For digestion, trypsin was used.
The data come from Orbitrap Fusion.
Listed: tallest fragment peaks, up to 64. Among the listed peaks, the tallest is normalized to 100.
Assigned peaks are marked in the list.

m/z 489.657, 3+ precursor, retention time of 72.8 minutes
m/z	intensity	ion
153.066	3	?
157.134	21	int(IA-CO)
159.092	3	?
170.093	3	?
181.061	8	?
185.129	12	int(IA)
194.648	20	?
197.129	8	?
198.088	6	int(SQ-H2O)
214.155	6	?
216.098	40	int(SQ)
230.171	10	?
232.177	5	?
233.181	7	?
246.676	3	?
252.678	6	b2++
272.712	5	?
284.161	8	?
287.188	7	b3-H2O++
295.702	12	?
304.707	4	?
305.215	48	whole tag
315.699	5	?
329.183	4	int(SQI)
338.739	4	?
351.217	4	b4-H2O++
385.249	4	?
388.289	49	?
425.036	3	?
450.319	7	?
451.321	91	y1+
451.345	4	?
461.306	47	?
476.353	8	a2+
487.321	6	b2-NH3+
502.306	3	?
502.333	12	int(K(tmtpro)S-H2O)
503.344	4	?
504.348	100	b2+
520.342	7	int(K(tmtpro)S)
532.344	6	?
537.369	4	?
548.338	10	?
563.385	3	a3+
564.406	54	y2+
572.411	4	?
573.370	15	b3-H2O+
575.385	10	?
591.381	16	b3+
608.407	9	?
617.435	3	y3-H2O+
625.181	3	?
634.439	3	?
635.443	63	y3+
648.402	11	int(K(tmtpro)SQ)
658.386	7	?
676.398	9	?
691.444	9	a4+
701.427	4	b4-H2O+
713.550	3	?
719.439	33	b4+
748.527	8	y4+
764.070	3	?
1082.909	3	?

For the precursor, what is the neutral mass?
The value is 1465.949 Da, the product of (m/z − 1.00728) and 3.

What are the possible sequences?
AK(tmtpro)SQIALK(tmtpro)
Chance of being right: 99%
Other candidates: -

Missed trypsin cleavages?
1, on the C-terminal side of K2.

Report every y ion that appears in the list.
y1, y2, y3 and y4.

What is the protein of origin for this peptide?
Malate dehydrogenase, cytoplasmic (Mdh1, P14152), residues 163 to 170.